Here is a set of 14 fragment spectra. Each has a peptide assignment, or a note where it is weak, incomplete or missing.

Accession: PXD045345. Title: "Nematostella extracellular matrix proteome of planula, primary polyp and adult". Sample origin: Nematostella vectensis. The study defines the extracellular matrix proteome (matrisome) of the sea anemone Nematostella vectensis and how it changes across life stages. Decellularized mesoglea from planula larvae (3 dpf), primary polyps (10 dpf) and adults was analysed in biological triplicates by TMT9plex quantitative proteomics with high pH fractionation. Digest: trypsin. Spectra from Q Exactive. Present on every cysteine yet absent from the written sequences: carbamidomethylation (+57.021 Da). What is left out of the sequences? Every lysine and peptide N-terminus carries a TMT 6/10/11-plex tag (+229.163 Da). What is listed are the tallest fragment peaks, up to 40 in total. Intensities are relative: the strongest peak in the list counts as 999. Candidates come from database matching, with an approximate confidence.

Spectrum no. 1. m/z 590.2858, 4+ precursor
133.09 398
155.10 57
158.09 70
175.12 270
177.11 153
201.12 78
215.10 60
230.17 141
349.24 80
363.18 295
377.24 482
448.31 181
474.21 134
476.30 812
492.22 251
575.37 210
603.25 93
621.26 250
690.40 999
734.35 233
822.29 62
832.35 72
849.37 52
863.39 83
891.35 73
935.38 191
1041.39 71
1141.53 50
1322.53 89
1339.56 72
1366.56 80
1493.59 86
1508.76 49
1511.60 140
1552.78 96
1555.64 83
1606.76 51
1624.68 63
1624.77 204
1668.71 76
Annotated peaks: [(175.12, "y1"), (363.18, "y3"), (492.22, "y4"), (621.26, "y5"), (734.35, "y6"), (849.37, "y7"), (1555.64, "y14"), (1668.71, "y15"), (377.24, "b1"), (476.30, "b2"), (575.37, "b3"), (690.40, "b4"), (1624.77, "b13"), (158.09, "y1-NH3"), (474.21, "y4-H2O"), (603.25, "y5-H2O"), (832.35, "y7-NH3"), (1606.76, "b13-H2O"), (349.24, "a1"), (448.31, "a2"), (215.10, "internal VD"), (230.17, "intact tag")]
Ranking:
1) FVVDLGDQVAPTDIEEGMR with a potassium ion in place of a proton (+37.956 Da) (unlocalised) (confidence 90%)
Protein match: 26S proteasome regulatory subunit 7 (NEMVEDRAFT_v1g189255, A7SFJ3) | Protein positions: 122-140

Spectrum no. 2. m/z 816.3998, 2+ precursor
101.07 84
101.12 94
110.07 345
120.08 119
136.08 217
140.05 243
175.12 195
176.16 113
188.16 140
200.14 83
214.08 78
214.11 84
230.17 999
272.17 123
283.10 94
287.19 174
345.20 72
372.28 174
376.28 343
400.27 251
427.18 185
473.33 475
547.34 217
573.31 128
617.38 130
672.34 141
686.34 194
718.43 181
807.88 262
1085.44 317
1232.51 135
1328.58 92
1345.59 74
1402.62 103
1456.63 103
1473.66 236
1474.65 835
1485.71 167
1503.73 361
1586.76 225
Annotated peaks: nothing assigned
Ranking: none found

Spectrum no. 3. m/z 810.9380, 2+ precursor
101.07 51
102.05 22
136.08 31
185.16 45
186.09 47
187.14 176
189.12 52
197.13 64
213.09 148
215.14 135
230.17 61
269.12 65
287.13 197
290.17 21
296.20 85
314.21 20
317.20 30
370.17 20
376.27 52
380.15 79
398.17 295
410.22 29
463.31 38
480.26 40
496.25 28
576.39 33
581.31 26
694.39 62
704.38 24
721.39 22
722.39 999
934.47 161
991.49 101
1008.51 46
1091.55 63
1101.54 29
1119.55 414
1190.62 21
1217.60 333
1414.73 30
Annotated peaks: [(189.12, "y2"), (290.17, "y3"), (317.20, "b1"), (480.26, "b2"), (722.39, "b4"), (934.47, "b6"), (991.49, "b7"), (1119.55, "b8"), (704.38, "b4-H2O"), (1101.54, "b8-H2O"), (1414.73, "b11-H2O"), (581.31, "a3"), (694.39, "a4"), (1091.55, "a8"), (186.09, "internal GQ"), (187.14, "internal IT-CO"), (197.13, "internal IT-H2O"), (213.09, "internal PD"), (215.14, "internal IT"), (296.20, "internal VIT-H2O"), (314.21, "internal VIT"), (398.17, "internal PDGQ"), (101.07, "imm. Q"), (102.05, "imm. E"), (136.08, "imm. Y"), (230.17, "intact tag")]
Ranking:
1) SYELPDGQVITIG (confidence 99%)
Monoisotopic mass: 1619.8609 Da

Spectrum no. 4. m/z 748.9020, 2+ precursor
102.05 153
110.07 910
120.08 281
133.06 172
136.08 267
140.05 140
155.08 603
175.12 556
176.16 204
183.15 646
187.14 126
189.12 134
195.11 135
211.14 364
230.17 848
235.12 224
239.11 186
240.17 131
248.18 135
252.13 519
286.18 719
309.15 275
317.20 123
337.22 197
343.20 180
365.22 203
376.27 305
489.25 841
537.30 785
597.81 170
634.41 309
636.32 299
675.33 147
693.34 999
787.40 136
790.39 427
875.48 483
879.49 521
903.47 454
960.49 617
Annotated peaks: [(189.12, "y2"), (286.18, "y3"), (343.20, "y4"), (537.30, "y6"), (317.20, "b1"), (489.25, "b3"), (636.32, "b4"), (693.34, "b5"), (790.39, "b6"), (903.47, "b7"), (960.49, "b8"), (675.33, "b5-H2O"), (875.48, "a7"), (155.08, "internal GP"), (183.15, "internal PI-CO"), (195.11, "internal PP"), (211.14, "internal PI"), (252.13, "internal GPP"), (309.15, "internal GPPG"), (365.22, "internal PIGP"), (120.08, "imm. F"), (230.17, "intact tag")]
Ranking:
1) SGDFGPIGPPGPLG (confidence 99%)
Monoisotopic mass: 1495.7874 Da | Protein match: Uncharacterized protein (NEMVEDRAFT_v1g60560, A7RHL0) | Protein positions: 337-350

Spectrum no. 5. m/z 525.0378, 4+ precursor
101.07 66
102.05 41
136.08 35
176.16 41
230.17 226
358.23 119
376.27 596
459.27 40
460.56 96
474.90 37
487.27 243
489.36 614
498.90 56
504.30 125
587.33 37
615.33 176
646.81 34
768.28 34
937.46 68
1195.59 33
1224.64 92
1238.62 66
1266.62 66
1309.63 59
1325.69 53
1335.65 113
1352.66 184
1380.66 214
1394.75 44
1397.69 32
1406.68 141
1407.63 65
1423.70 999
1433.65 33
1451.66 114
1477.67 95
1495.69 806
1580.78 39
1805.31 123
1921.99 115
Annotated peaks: nothing assigned
Ranking: no reliable match

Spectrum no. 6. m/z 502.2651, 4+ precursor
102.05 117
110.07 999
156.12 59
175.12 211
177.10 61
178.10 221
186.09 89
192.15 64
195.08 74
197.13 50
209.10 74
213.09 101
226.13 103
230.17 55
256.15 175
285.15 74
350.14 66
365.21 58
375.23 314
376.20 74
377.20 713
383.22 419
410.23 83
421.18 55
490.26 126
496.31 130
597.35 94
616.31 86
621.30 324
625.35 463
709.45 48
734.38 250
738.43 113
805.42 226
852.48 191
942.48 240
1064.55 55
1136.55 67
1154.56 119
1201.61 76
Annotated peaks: [(175.12, "y1"), (375.23, "y3"), (490.26, "y4"), (621.30, "y5"), (734.38, "y6"), (805.42, "y7"), (942.48, "y8"), (1154.56, "y10"), (383.22, "b1"), (496.31, "b2"), (625.35, "b3"), (738.43, "b4"), (852.48, "b5"), (1064.55, "b7"), (1201.61, "b8"), (1136.55, "y10-H2O"), (597.35, "a3"), (209.10, "internal HA"), (213.09, "internal PD"), (350.14, "internal PDH"), (421.18, "internal PDHA"), (102.05, "imm. E"), (110.07, "imm. H"), (230.17, "intact tag")]
Ranking:
1) H[+15.9949]LEINPDHAIMDSLR (confidence 90%)
Monoisotopic mass: 2005.0254 Da | Protein match: Histidine kinase/HSP90-like ATPase domain-containing protein (NEMVEDRAFT_v1g178640, A7RJ66) | Protein positions: 627-641

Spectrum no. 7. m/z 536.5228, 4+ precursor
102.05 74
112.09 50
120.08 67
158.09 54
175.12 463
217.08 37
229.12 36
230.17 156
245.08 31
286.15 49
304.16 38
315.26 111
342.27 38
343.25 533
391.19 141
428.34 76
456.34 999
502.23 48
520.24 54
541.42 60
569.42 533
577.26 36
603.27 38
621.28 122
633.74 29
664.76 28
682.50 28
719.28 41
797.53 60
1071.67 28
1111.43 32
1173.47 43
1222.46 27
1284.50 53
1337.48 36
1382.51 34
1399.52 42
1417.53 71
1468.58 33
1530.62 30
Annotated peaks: [(175.12, "y1"), (304.16, "y2"), (391.19, "y3"), (520.24, "y4"), (621.28, "y5"), (343.25, "b1"), (456.34, "b2"), (569.42, "b3"), (682.50, "b4"), (797.53, "b5"), (158.09, "y1-NH3"), (286.15, "y2-H2O"), (502.23, "y4-H2O"), (603.27, "y5-H2O"), (315.26, "a1"), (428.34, "a2"), (541.42, "a3"), (217.08, "internal ES"), (229.12, "internal LD"), (245.08, "internal DE"), (102.05, "imm. E"), (112.09, "imm. R-NH3"), (230.17, "intact tag")]
Ranking:
1) ILILDEATSALDTESER and a potassium ion in place of a proton (+37.956 Da), position not fixed by the fragments (confidence 90%)
Protein match: Uncharacterized protein (NEMVEDRAFT_v1g82183, A7RHG7) | Protein positions: 118-134

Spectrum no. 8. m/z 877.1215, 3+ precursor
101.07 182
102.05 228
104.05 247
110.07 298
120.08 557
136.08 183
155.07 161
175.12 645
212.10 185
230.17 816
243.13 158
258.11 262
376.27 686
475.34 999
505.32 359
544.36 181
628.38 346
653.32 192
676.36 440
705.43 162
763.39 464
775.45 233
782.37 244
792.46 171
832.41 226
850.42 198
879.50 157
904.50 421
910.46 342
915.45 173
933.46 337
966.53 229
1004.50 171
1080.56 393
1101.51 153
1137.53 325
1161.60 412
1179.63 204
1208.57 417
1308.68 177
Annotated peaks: [(376.27, "y1"), (505.32, "y2"), (705.43, "y4"), (792.46, "y5"), (879.50, "y6"), (966.53, "y7"), (628.38, "b4"), (775.45, "b5"), (904.50, "b6"), (1161.60, "b8"), (101.07, "imm. Q"), (102.05, "imm. E"), (104.05, "imm. M"), (120.08, "imm. F"), (230.17, "intact tag")]
Ranking:
1) VALDFEQEMQTAASSSSLEK (confidence 50%)
2) VALDFEQEMQTAASSSSIEK (confidence 50%)
Mass alone cannot separate the I and L versions.

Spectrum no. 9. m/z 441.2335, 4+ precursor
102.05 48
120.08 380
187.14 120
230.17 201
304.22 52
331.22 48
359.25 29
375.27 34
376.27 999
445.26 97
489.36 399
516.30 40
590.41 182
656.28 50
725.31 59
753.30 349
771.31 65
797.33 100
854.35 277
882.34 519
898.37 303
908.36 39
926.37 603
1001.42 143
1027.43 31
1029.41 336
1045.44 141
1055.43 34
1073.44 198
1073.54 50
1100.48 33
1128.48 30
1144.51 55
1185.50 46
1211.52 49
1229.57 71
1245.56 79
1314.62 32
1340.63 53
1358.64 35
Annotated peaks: [(376.27, "y1"), (489.36, "y2"), (590.41, "y3"), (331.22, "b1"), (445.26, "b2"), (516.30, "b3"), (926.37, "b6"), (1073.44, "b7"), (359.25, "y1-NH3"), (908.36, "b6-H2O"), (1055.43, "b7-H2O"), (898.37, "a6"), (1045.44, "a7"), (102.05, "imm. E"), (120.08, "imm. F"), (230.17, "intact tag")]
Ranking:
1) TNAENEFVTIK with a calcium ion in place of two protons (+37.947 Da) (unlocalised) (confidence 90%)
Protein match: Keratin, type II cytoskeletal 1 (KRT1, P04264) | Protein positions: 278-288

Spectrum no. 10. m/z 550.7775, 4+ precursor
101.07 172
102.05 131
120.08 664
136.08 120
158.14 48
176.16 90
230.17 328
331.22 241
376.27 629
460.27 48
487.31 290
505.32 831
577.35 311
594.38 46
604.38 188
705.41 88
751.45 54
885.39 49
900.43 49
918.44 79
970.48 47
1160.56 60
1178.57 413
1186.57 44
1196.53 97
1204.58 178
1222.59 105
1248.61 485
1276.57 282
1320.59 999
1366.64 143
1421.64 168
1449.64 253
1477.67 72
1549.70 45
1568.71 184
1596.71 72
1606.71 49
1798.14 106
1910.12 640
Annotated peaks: [(376.27, "y1"), (505.32, "y2"), (604.38, "y3"), (751.45, "y4"), (1196.53, "y7"), (1366.64, "y9"), (331.22, "b1"), (577.35, "b3"), (705.41, "b4"), (1320.59, "b9"), (1449.64, "b10"), (1596.71, "b11"), (487.31, "y2-H2O"), (1477.67, "y10-H2O"), (1606.71, "y11-NH3"), (460.27, "b2-H2O"), (1421.64, "a10"), (1568.71, "a11"), (101.07, "imm. Q"), (102.05, "imm. E"), (120.08, "imm. F"), (136.08, "imm. Y"), (230.17, "intact tag")]
Ranking:
1) TFVQEGIYDEFVEK plus a calcium ion in place of two protons (+37.947 Da), site not determined (confidence 90%)
Protein match: Aldehyde dehydrogenase domain-containing protein (NEMVEDRAFT_v1g179476, A7RLS5) | Protein positions: 331-344

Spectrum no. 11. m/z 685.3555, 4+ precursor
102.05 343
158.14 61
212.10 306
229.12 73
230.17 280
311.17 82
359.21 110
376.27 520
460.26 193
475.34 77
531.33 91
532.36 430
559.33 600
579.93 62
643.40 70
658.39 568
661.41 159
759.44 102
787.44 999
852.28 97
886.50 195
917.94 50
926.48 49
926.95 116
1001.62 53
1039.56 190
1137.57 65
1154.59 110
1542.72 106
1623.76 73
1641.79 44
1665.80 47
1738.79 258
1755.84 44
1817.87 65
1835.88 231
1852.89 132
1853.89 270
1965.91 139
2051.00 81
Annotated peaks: [(376.27, "y1"), (475.34, "y2"), (532.36, "y3"), (661.41, "y4"), (1001.62, "y8"), (1154.59, "y9"), (1542.72, "y12"), (1641.79, "y13"), (1755.84, "y14"), (1852.89, "y15"), (926.95, "y15^2"), (359.21, "b1"), (460.26, "b2"), (559.33, "b3"), (658.39, "b4"), (787.44, "b5"), (886.50, "b6"), (643.40, "y4-H2O"), (1137.57, "y9-NH3"), (917.94, "y15-H2O^2"), (531.33, "a3"), (759.44, "a5"), (212.10, "internal PN"), (229.12, "internal VE"), (311.17, "internal VPN"), (102.05, "imm. E"), (230.17, "intact tag"), (1853.89, "y15 iso1")]
Ranking:
1) ETVVEVPNVSWDDIGGLEGVK + a calcium ion in place of two protons (+37.947 Da) (site open) (confidence 90%)
Protein match: vesicle-fusing ATPase (NEMVEDRAFT_v1g190325, A7SJ61) | Protein positions: 461-481

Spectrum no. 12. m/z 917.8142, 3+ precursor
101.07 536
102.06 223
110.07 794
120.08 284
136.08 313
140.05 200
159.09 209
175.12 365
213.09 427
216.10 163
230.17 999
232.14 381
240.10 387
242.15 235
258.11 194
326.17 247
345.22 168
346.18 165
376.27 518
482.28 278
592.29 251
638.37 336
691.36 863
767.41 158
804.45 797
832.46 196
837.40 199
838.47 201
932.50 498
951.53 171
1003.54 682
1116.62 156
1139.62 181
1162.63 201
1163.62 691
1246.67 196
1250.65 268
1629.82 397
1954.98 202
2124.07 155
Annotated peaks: [(175.12, "y1"), (232.14, "y2"), (345.22, "y3"), (482.28, "y4"), (638.37, "y6"), (767.41, "y7"), (951.53, "y9"), (1163.62, "y11"), (1250.65, "y12"), (592.29, "b3"), (691.36, "b4"), (804.45, "b5"), (932.50, "b6"), (1003.54, "b7"), (1116.62, "b8"), (213.09, "internal PD"), (216.10, "internal QS"), (240.10, "internal EQ-H2O"), (242.15, "internal LQ"), (258.11, "internal EQ"), (326.17, "internal PDI"), (101.07, "imm. Q"), (102.06, "imm. E"), (110.07, "imm. H"), (230.17, "intact tag")]
Ranking:
1) TCTVLQAIEQQSPDIAQ[+0.9840]GVHIGR (confidence 99%)
Monoisotopic mass: 2750.4224 Da | Protein match: S-adenosylmethionine synthase (NEMVEDRAFT_v1g233095, A7SEP6) | Protein positions: 96-118

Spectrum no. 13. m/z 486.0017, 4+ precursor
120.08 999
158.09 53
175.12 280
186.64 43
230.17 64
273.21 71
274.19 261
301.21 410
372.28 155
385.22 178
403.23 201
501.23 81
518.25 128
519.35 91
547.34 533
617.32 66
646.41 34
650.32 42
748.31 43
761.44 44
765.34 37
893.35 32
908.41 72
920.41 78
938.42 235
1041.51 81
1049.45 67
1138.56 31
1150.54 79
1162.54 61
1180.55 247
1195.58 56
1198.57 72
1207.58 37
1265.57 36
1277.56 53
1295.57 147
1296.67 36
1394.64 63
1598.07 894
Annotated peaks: [(175.12, "y1"), (274.19, "y2"), (403.23, "y3"), (518.25, "y4"), (617.32, "y5"), (1180.55, "y10"), (1295.57, "y11"), (1394.64, "y12"), (301.21, "b1"), (547.34, "b3"), (646.41, "b4"), (761.44, "b5"), (1041.51, "b7"), (1138.56, "b8"), (158.09, "y1-NH3"), (385.22, "y3-H2O"), (501.23, "y4-NH3"), (1049.45, "y9-H2O"), (1162.54, "y10-H2O"), (1277.56, "y11-H2O"), (1207.58, "b9-H2O"), (273.21, "a1"), (372.28, "a2"), (519.35, "a3"), (120.08, "imm. F"), (230.17, "intact tag")]
Ranking:
1) AVFVDLEPSVVDEVR with a calcium ion in place of two protons (+37.947 Da) (unlocalised) (confidence 90%)
Protein match: Tubulin alpha chain (NEMVEDRAFT_v1g234521, A7RUX0) | Protein positions: 30-44

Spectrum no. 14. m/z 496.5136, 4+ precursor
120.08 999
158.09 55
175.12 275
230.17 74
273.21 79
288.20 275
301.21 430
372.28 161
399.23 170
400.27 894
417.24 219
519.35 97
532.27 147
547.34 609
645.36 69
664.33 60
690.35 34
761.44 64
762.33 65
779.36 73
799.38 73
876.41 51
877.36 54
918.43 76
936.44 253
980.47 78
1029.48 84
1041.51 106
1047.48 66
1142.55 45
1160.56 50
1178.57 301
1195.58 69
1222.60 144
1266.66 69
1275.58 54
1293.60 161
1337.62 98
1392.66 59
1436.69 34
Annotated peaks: [(175.12, "y1"), (288.20, "y2"), (417.24, "y3"), (532.27, "y4"), (645.36, "y5"), (1222.60, "y10"), (1337.62, "y11"), (1436.69, "y12"), (301.21, "b1"), (400.27, "b2"), (547.34, "b3"), (761.44, "b5"), (1041.51, "b7"), (158.09, "y1-NH3"), (399.23, "y3-H2O"), (273.21, "a1"), (372.28, "a2"), (519.35, "a3"), (120.08, "imm. F"), (230.17, "intact tag")]
Ranking:
1) AVFVDLEPTVIDEIR and a calcium ion in place of two protons (+37.947 Da), position not fixed by the fragments (confidence 90%)
Protein match: Tubulin alpha chain (NEMVEDRAFT_v1g200525, A7RQB6) | Protein positions: 65-79